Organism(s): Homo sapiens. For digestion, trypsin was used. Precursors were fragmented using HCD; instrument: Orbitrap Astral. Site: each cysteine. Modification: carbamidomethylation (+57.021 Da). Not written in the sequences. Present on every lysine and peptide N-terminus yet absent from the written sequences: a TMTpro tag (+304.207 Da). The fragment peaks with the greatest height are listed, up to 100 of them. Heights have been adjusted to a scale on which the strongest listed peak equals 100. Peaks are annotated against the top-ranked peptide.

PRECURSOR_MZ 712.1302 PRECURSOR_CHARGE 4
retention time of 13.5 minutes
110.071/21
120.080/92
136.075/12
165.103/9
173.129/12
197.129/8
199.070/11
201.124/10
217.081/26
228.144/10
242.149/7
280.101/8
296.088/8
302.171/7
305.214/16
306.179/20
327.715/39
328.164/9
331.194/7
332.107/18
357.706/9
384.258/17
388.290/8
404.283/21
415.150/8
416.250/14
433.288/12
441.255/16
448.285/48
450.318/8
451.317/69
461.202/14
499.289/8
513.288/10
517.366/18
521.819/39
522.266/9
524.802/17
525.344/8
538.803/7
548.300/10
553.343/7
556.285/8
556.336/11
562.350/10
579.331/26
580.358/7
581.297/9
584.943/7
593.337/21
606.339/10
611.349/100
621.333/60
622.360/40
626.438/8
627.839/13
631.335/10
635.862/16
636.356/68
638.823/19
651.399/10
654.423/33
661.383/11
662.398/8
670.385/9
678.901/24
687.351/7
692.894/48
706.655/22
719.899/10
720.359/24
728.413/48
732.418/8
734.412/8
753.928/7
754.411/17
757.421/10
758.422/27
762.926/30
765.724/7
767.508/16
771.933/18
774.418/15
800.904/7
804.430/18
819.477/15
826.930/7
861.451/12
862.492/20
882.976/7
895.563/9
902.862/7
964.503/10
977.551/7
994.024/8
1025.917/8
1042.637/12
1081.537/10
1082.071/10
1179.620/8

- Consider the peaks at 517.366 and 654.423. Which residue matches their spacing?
  Peak-to-peak difference 137.057; matches histidine (H), residue mass 137.059.

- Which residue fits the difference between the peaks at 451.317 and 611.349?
  Gap of 160.032 observed, consistent with residue mass 160.031 for cysteine (C) with carbamidomethylation.

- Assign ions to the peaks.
  * 110.071 = imm(H)
* 120.080 = imm(F)
* 173.129 = int(SI-CO)
* 199.070 = int(TD-H2O)
* 201.124 = int(SI)
* 217.081 = int(TD)
* 242.149 = int(LQ)
* 302.171 = int(SIT)
* 305.214 = cleaved tag
* 306.179 = y2++
* 327.715 = b3++
* 332.107 = int(TDD)
* 384.258 = b4++
* 404.283 = b1+
* 448.285 = b5++
* 451.317 = y1+
* 517.366 = b2+
* 521.819 = b6++
* 579.331 = b7++
* 593.337 = y2-H2O+
* 611.349 = y2+
* 626.438 = a3+
* 627.839 = b8-NH3++
* 636.356 = b8++
* 654.423 = b3+
* 692.894 = b9++
* 719.899 = b10-NH3++
* 728.413 = b10++
* 758.422 = y3+
* 762.926 = b11-H2O++
* 767.508 = b4+
* 771.933 = b11++
* 819.477 = b12-H2O++
* 895.563 = b5+
* 994.024 = b15++
* 1042.637 = b6+

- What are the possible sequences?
  VIHLQFN[+0.9840]NIASITDDTFCK
P(correct): 0.85
Not ruled out: VIHLQFNN[+0.9840]IASITDDTFCK, 0.15
The peaks do not settle the modification site.